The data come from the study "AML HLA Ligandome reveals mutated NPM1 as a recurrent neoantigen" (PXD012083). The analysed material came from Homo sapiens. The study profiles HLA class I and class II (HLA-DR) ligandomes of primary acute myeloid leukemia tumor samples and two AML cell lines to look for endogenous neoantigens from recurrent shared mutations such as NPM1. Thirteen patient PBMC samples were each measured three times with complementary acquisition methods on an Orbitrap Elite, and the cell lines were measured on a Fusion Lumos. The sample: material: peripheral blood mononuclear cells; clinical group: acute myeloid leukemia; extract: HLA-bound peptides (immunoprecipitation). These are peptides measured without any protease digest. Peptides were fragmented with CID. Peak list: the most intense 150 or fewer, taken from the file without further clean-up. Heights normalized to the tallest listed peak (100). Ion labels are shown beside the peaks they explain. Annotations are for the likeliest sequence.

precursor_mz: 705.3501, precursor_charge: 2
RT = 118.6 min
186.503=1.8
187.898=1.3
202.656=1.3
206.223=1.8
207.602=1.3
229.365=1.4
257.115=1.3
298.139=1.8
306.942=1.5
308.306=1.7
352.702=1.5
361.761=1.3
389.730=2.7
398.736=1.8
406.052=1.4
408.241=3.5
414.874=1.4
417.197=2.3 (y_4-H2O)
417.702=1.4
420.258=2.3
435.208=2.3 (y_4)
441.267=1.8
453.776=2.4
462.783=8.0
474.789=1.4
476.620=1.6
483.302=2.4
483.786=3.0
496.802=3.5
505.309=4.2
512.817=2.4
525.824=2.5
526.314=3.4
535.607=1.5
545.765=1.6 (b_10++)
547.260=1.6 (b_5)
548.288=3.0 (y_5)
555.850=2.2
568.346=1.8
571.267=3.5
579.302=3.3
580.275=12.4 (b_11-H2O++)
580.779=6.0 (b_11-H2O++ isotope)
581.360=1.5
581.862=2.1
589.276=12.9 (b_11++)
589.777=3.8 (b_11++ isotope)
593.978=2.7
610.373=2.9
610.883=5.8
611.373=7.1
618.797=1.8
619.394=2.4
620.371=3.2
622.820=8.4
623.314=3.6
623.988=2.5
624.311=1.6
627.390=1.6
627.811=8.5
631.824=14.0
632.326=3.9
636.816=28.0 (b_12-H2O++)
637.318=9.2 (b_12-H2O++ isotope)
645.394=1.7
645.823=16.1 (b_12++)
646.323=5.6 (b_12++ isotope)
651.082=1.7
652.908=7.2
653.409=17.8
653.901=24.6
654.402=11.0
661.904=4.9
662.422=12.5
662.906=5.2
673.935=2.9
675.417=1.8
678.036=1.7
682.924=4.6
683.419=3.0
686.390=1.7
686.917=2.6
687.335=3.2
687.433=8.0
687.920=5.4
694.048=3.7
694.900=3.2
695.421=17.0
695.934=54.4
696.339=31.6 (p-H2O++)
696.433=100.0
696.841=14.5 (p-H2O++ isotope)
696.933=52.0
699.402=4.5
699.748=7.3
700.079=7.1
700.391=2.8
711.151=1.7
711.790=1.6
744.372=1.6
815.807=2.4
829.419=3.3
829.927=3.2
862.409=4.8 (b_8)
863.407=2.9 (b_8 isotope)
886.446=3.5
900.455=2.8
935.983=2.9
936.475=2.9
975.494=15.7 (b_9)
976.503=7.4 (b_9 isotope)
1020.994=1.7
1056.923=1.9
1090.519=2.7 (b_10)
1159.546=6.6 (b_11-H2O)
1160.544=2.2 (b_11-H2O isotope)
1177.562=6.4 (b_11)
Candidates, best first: {"ATSMRDSLIDSLT": "99%"}
Modifications: none
Calculated mass: 1408.6868 Da
Precursor error: -0.8 ppm
Matched intensity: 26%
Cleavages seen: 6 of 12
Protein match: Eukaryotic translation initiation factor 6 (EIF6, P56537)
Residues: 233-245
Observed mass: 1408.686 Da